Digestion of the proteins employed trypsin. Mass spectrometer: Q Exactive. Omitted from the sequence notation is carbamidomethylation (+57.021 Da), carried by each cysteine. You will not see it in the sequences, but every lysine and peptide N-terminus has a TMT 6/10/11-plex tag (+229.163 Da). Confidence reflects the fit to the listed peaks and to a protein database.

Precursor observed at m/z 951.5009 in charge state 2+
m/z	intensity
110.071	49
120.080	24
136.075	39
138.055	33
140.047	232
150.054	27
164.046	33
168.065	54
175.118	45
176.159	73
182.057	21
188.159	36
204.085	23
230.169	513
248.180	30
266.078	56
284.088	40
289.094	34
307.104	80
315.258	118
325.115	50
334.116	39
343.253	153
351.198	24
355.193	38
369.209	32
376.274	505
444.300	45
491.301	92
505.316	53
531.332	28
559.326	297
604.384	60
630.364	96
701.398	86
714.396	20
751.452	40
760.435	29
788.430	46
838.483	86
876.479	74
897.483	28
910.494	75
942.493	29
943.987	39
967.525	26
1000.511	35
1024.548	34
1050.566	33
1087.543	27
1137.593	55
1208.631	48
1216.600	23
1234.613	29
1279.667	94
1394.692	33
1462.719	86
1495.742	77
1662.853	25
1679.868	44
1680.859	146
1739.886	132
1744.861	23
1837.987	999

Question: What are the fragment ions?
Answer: y(1) (376.274); y(2) (491.301); y(3) (604.384); y(4) (751.452); y(5) (838.483); y(6) (967.525); b(1) (343.253); b(2) (444.300); b(3) (559.326); b(4) (630.364); b(5) (701.398); b(6) (788.430); y(7)-CH4SO (1050.566); y(8)-CH4SO (1137.593); y(9)-CH4SO (1208.631); y(10)-CH4SO (1279.667); y(11)-CH4SO (1394.692); y(12)-CH4SO (1495.742); b(8)-CH4SO (1000.511); b(9)-CH4SO (1087.543); b(10)-CH4SO (1234.613); b(12)-CH4SO (1462.719); a(1) (315.258); a(3) (531.332); a(6) (760.435); precursor-H2O++ (942.493); Imm-F (120.080); intact tag (230.169)

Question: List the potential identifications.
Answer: ITDAASM[+15.9949]ESFIDK
Assignment confidence: 0.99
Also possible: none

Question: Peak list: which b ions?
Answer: b1, b2, b3, b4, b5 and b6.